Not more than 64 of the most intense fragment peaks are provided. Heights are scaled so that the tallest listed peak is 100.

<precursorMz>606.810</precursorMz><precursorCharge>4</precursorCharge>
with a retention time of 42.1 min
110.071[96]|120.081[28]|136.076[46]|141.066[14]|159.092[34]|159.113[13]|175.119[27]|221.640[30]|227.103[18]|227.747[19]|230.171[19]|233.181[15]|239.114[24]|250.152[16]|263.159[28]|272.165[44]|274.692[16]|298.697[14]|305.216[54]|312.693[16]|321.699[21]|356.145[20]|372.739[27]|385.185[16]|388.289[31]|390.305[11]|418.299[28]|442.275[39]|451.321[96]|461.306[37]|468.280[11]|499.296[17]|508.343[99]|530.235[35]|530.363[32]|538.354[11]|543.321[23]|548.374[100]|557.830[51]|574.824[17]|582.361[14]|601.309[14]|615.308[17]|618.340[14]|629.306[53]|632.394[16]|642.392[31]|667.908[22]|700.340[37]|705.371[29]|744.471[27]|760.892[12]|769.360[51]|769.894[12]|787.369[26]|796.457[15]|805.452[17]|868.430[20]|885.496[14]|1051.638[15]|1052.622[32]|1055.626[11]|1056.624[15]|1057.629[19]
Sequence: HTFSGVASVESSSGEAFHVGK[TMTpro]
ID confidence: 99%
Other contenders: none close
Formula: C100[13C]7H163N27[15N]2O35 | Calculated monoisotopic mass: 2423.2042 Da | Intensity explained: 43% | Neutral mass: 2423.211 Da | Order not shown by the fragments: H1-T2, F3-G5, G14-F17, H18-V19
Ion assignments: {"110.07": "immonium H", "120.08": "immonium F", "239.11": "b2", "305.22": "tag ion", "372.74": "y4++", "385.19": "b8-H2O++", "451.32": "y1", "508.34": "y2", "530.24": "b5", "574.82": "y8++", "601.31": "a6", "618.34": "y9++", "629.31": "b6", "700.34": "b7", "705.37": "y11++", "744.47": "y4", "760.89": "y12-H2O++", "769.36": "b8-H2O", "769.89": "y12++", "787.37": "b8", "868.43": "b9-H2O"}

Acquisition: The sample comes from Homo sapiens. Cell lysis in 8 M urea/EPPS, reduction (TCEP), alkylation (iodoacetamide), chloroform-methanol precipitation, Lys-C/trypsin digestion, TMTpro/TMTproD labelling with bridge channel, pooling, Sep-Pak desalting; Orbitrap Exploris 480 / Eclipse LC-MS/MS. Enzyme used for proteolysis: trypsin. Fragmentation method: HCD.